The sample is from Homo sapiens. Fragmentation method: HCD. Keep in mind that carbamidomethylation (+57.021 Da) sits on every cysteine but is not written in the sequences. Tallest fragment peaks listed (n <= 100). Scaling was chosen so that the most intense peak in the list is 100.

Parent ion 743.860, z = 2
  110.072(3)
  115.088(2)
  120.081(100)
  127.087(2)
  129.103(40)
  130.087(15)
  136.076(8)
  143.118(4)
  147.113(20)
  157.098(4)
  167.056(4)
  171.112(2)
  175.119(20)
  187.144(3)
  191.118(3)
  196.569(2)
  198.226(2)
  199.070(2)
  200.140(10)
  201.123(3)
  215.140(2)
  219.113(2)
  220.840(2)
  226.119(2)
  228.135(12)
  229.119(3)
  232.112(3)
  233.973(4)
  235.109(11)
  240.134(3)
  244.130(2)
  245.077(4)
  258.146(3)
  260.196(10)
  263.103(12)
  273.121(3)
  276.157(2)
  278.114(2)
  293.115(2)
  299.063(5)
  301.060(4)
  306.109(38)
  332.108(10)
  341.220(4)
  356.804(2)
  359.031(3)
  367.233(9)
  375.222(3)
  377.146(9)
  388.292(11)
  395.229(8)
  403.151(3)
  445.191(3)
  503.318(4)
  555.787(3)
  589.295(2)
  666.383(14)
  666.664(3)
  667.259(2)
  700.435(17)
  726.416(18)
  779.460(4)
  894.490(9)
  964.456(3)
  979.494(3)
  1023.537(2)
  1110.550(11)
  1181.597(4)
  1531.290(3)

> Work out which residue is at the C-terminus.
The residue is lysine (K).

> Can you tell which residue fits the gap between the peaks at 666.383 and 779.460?
The gap amounts to 113.077; the matching residue is leucine or isoleucine (L/I) at residue mass 113.084.

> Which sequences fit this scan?
[Carbamyl]-DFASEDIYDKIK (very strong)

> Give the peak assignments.
120.081,Imm-F
129.103,y1-H2O+
130.087,y1-NH3+
136.076,Imm-Y
147.113,y1+
191.118,FA-CO internal
201.123,DI-CO internal
219.113,FA internal
229.119,DI internal
244.130,DK internal
245.077,ED internal
260.196,y2+
278.114,a2+
306.109,b2+
332.108,SED internal
377.146,b3+
388.292,y3+
445.191,SEDI internal
503.318,y4+
555.787,y9++
666.383,y5+
779.460,y6+
894.490,y7+
1023.537,y8+
1181.597,y10+

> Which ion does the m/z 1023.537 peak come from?
m/z 1023.537: y8+, the last 8 residues (EDIYDKIK), charge 1+.